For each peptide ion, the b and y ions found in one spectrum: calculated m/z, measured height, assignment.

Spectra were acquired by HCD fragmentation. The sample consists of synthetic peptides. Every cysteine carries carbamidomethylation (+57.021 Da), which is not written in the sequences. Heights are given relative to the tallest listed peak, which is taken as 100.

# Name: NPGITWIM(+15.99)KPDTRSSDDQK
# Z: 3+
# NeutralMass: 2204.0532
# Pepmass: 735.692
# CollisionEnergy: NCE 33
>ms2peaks
147.113   45 [y1]
212.103   100 [b2]
269.124   68 [b3]
275.171   51 [y2]
382.208   15 [b4]
390.198   15 [y3]
468.723   72 [y8++]
483.256   15 [b5]
574.763   26 [y10++]
638.810   9 [y11++]
712.328   23 [y12++]
768.870   36 [y13++]
861.909   36 [y14++]
912.433   70 [y15++]
936.438   47 [y8]
968.975   9 [y16++]
997.486   19 [y17++]
1148.518   85 [y10]
1276.613   17 [y11]

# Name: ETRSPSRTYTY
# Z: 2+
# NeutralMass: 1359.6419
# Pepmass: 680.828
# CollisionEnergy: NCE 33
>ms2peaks
182.081   24 [y1]
283.129   34 [y2]
387.199   9 [b3]
407.712   7 [b7++]
458.236   4 [b8++]
474.231   4 [b4]
539.767   3 [b9++]
565.783   5 [y9++]
590.291   17 [b10++]
616.307   100 [y10++]
658.315   2 [b6]
703.341   2 [y5]
790.373   2 [y6]
887.426   21 [y7]
974.458   20 [y8]

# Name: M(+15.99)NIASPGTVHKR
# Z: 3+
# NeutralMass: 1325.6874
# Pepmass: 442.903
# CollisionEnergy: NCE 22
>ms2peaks
175.119   3 [y1]
220.640   1 [y3++]
262.086   23 [b2]
270.174   1 [y4++]
303.214   1 [y2]
375.170   25 [b3]
397.735   39 [y7++]
440.273   5 [y3]
441.251   43 [y8++]
446.207   1 [b4]
476.770   100 [y9++]
533.312   39 [y10++]
539.341   2 [y4]
590.333   14 [y11++]
640.389   1 [y5]
697.410   2 [y6]
794.463   4 [y7]
881.495   1 [y8]

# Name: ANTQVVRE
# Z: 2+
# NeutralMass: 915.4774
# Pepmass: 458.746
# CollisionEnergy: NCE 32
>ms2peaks
186.087   39 [b2]
287.135   16 [b3]
366.206   4 [y6++]
385.219   9 [b7++]
403.230   50 [y3]
502.298   98 [y4]
613.330   20 [b6]
630.357   66 [y5]
731.405   100 [y6]
845.448   11 [y7]

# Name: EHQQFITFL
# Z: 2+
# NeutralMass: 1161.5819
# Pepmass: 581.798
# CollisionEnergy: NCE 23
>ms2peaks
132.102   15 [y1]
267.109   4 [b2]
279.170   100 [y2]
380.218   26 [y3]
442.717   18 [b7++]
516.251   10 [b8++]
523.226   5 [b4]
670.294   24 [b5]
783.378   64 [b6]
884.426   63 [b7]
1031.495   15 [b8]

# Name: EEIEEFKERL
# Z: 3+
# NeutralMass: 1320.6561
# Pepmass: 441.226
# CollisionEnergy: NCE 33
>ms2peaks
132.102   3 [y1]
259.092   25 [b2]
273.174   9 [y4++]
288.203   25 [y2]
346.708   46 [y5++]
372.177   8 [b3]
411.229   17 [y6++]
417.246   74 [y3]
475.751   100 [y7++]
532.293   48 [y8++]
545.341   77 [y4]
596.814   3 [y9++]
692.409   91 [y5]
821.452   63 [y6]
950.494   46 [y7]

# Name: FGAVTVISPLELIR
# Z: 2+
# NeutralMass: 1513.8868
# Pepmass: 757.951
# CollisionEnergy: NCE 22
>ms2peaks
175.119   5 [y1]
205.097   4 [b2]
276.134   27 [b3]
288.203   2 [y2]
375.203   33 [b4]
401.287   3 [y3]
476.250   21 [b5]
570.853   2 [y10++]
575.319   41 [b6]
620.387   4 [y11++]
655.906   1 [y12++]
688.403   27 [b7]
740.466   39 [y6]
775.435   10 [b8]
827.499   87 [y7]
940.583   100 [y8]
1039.651   28 [y9]
1140.699   51 [y10]
1239.767   4 [y11]
1340.782   1 [b13]